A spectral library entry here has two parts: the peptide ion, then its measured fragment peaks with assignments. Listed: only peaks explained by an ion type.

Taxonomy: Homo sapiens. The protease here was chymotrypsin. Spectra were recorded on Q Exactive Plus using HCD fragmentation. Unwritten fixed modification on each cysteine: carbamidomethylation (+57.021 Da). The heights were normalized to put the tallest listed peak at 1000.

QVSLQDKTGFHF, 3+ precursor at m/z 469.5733
101.071 Th, 199 [a1]
110.071 Th, 873 [Imm-H]
120.081 Th, 477 [Imm-F]
166.086 Th, 229 [y1]
173.128 Th, 552 [int(SL-CO)]
183.112 Th, 1000 [int(SL-H2O)]
200.139 Th, 260 [a2]
201.123 Th, 144 [int(SL)]
210.124 Th, 122 [b2-H2O]
211.108 Th, 105 [b2-NH3]
228.134 Th, 53 [b2]
242.149 Th, 59 [int(LQ)]
244.092 Th, 53 [int(QD)]
285.134 Th, 91 [y2-H2O]
297.155 Th, 79 [b3-H2O]
298.140 Th, 60 [b3-NH3]
303.144 Th, 354 [y2]
410.241 Th, 110 [b4-H2O]
426.204 Th, 70 [y7++]
434.238 Th, 47 [int(KTGF)]
443.204 Th, 59 [int(TGFH)]
463.569 Th, 250 [p-H2O+++]
481.228 Th, 219 [y8-H2O++]
481.724 Th, 268 [y8-NH3++]
490.233 Th, 120 [y8++]
507.234 Th, 148 [y4]
538.302 Th, 102 [b5-H2O]
546.779 Th, 109 [y9++]
581.283 Th, 49 [y10-H2O++]
590.291 Th, 333 [y10++]
608.281 Th, 266 [y5]
612.310 Th, 111 [b11-H2O++]
653.326 Th, 114 [b6-H2O]
736.382 Th, 81 [y6]
851.404 Th, 185 [y7]
961.445 Th, 60 [y8-H2O]
962.436 Th, 86 [y8-NH3]
979.449 Th, 73 [y8]
Match confidence: firm

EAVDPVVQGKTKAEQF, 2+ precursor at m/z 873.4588
166.087 Th, 141 [y1]
173.092 Th, 168 [a2]
201.086 Th, 468 [b2]
276.134 Th, 179 [y2-H2O]
277.118 Th, 198 [y2-NH3]
282.145 Th, 251 [b3-H2O]
294.145 Th, 169 [y2]
312.155 Th, 169 [int(VDP)]
327.203 Th, 128 [int(VVQ)]
397.170 Th, 174 [b4-H2O]
415.180 Th, 191 [b4]
494.223 Th, 128 [y4]
611.307 Th, 135 [b6]
666.368 Th, 1000 [y12++]
723.368 Th, 194 [y6]
723.885 Th, 324 [y13++]
908.480 Th, 342 [y8]
1019.519 Th, 269 [y9-NH3]
1036.527 Th, 194 [y9]
1135.607 Th, 317 [y10]
1331.741 Th, 326 [y12]
1446.745 Th, 150 [y13]
Match confidence: firm